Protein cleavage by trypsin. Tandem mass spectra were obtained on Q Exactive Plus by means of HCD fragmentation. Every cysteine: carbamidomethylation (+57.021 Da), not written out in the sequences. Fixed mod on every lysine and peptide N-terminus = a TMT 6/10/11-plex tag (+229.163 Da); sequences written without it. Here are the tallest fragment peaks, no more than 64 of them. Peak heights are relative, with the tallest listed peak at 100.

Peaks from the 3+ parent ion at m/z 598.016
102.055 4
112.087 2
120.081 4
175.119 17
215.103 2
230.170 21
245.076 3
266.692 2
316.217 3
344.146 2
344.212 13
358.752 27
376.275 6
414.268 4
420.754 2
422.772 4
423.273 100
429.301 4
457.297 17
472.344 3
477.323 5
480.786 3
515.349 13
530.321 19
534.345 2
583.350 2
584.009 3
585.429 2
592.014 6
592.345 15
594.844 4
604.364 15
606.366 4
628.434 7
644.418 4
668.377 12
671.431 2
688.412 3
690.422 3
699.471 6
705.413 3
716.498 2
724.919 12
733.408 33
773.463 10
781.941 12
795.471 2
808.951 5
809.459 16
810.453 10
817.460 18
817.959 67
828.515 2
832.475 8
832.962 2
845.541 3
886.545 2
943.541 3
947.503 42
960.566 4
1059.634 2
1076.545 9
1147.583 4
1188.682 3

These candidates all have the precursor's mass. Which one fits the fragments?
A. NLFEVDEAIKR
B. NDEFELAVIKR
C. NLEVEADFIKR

Choose A, NLFEVDEAIKR.

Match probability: 99%
Ion assignments:
m/z 102.055: E immonium
m/z 112.087: R-NH3 immonium
m/z 120.081: F immonium
m/z 175.119: y1
m/z 215.103: internal VD
m/z 230.170: whole tag
m/z 245.076: internal DE
m/z 266.692: y2(2+)
m/z 316.217: a1
m/z 344.146: internal EVD
m/z 344.212: b1
m/z 358.752: y4(2+)
m/z 414.268: y5-H2O(2+)
m/z 423.273: y5(2+)
m/z 429.301: a2
m/z 457.297: b2
m/z 480.786: y6(2+)
m/z 515.349: y2-NH3
m/z 530.321: y7(2+)
m/z 592.014: prec-H2O(3+)
m/z 592.345: prec-NH3(3+)
m/z 594.844: y8(2+)
m/z 604.364: b3
m/z 628.434: y3-NH3
m/z 668.377: y9(2+)
m/z 671.431: internal EAIK
m/z 699.471: y4-NH3
m/z 705.413: a4
m/z 716.498: y4
m/z 724.919: y10(2+)
m/z 733.408: b4
m/z 809.459: b10(2+)
m/z 828.515: y5-NH3
m/z 832.475: b5
m/z 845.541: y5
m/z 943.541: y6-NH3
m/z 947.503: b6
m/z 960.566: y6
m/z 1059.634: y7
m/z 1076.545: b7
m/z 1147.583: b8
m/z 1188.682: y8